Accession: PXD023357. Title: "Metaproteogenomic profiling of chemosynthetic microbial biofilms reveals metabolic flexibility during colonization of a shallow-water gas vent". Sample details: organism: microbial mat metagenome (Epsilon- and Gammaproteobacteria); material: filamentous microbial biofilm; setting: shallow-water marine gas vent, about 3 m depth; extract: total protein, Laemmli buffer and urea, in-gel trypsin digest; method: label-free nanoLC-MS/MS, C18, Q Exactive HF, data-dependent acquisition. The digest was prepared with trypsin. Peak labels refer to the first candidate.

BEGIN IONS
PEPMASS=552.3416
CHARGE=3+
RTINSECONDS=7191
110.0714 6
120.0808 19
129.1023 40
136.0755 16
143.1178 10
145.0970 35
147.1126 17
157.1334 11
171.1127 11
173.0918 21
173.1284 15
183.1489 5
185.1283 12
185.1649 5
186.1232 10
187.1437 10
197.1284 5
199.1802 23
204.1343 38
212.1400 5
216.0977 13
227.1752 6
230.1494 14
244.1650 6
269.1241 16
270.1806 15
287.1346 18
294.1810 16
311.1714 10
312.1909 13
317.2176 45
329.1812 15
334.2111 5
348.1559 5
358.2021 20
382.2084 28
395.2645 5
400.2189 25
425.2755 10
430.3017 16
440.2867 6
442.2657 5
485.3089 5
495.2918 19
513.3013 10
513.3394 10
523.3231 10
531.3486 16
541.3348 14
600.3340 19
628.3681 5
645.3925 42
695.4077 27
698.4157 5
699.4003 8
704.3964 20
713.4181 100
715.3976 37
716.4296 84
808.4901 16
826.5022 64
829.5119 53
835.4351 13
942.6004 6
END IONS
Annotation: 147.11 (y1); 204.13 (y2); 317.22 (y3); 430.30 (y4); 531.35 (y5); 645.39 (y6); 716.43 (y7); 829.51 (y8); 942.60 (y9); 173.09 (b2); 600.33 (b6); 713.42 (b7); 826.50 (b8); 129.10 (y1-H2O); 186.12 (y2-H2O); 513.34 (y5-H2O); 628.37 (y6-NH3); 698.42 (y7-H2O); 699.40 (y7-NH3); 695.41 (b7-H2O); 808.49 (b8-H2O); 145.10 (a2); 143.12 (int(IG-CO)); 157.13 (int(IA-CO)); 171.11 (int(IG)); 185.13 (int(IA)); 199.18 (int(II-CO)); 212.14 (int(TK-H2O)); 216.10 (int(NT)); 227.18 (int(II)); 230.15 (int(TK)); 269.12 (int(ANT-H2O)); 287.13 (int(ANT)); 294.18 (int(PTI-H2O)); 311.17 (int(NTI-H2O)); 312.19 (int(PTI)); 329.18 (int(NTI)); 400.22 (int(IANT)); 425.28 (int(PTII)); 440.29 (int(KPTI)); 442.27 (int(NTII))
Peptide matches: {"TATKPTIIIANTIIGK": 0.99}
Calculated mass: 1654.0029 Da; Bond coverage: 11 of 15; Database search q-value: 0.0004; Observed mass: 1654.003 Da; Residues whose order the peaks leave open: T1-A2, T3-T6